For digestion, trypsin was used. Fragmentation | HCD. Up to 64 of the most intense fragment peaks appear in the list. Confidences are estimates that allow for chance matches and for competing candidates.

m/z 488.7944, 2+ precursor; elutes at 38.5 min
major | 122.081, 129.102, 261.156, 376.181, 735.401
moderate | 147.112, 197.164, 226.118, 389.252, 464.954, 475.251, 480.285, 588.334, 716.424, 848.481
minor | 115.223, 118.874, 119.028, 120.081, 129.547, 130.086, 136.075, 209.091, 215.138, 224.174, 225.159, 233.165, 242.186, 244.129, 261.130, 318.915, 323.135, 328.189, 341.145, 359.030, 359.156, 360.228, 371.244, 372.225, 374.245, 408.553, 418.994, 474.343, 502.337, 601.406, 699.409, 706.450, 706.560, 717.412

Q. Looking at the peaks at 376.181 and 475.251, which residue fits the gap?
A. Peak-to-peak difference 99.070; matches valine (V), residue mass 99.068.

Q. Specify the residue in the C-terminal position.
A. Lysine, symbol K.

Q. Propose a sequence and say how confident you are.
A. KLFLVN(deam)NK
Assignment confidence: 0.99

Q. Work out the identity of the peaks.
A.
ion	m/z
y(1)	147.11
y(2)	261.16
y(3)	376.18
y(4)	475.25
y(5)	588.33
y(6)	735.40
y(7)	848.48
b(2)	242.19
b(3)	389.25
b(4)	502.34
b(5)	601.41
b(6)	716.42
y(1)-H2O	129.10
y(1)-NH3	130.09
y(2)-NH3	244.13
y(3)-NH3	359.16
b(2)-H2O	224.17
b(2)-NH3	225.16
b(3)-H2O	371.24
b(3)-NH3	372.23
b(6)-NH3	699.41
a(4)	474.34
precursor-NH3^2	480.29
internal FLV	360.23
internal LFL	374.25
immonium F	120.08